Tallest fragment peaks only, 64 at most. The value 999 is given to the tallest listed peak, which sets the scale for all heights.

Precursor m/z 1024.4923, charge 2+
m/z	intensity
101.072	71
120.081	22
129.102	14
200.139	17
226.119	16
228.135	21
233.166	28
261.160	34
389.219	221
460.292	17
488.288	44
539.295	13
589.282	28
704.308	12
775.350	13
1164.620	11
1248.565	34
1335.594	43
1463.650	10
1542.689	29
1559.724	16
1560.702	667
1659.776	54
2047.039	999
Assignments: 589.28: y5, 704.31: y6, 775.35: y7, 1248.57: y12, 1335.59: y13, 1463.65: y14, 1560.70: y15, 1659.78: y16, 261.16: b2, 389.22: b3, 488.29: b4, 1542.69: y15-H2O, 233.17: a2, 460.29: a4, 200.14: int(QV-CO), 226.12: int(PQ), 228.14: int(QV), 101.07: immonium Q, 120.08: immonium F
Candidates, best first:
1. FLQVPQSGSSELADSTESR[Label:13C(6)15N(4)] (prob. 99%)
Monoisotopic mass: 2046.9733 Da; Precursor mass error: -1.6 ppm; Intensity explained: 57%; Bonds covered: 9 of 18; Protein match: SON DNA and RNA binding protein (SON, A0A8V0YE42); Species: Gallus gallus; Precursor neutral mass: 2046.970 Da

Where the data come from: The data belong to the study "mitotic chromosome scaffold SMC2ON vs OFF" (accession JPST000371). Sample source (organism): Gallus gallus. The sample: material: mitotic chromosome scaffold; silac mix: SMC2 on versus SMC2 off. The proteins had been digested by trypsin. Instrument: LTQ Orbitrap Velos.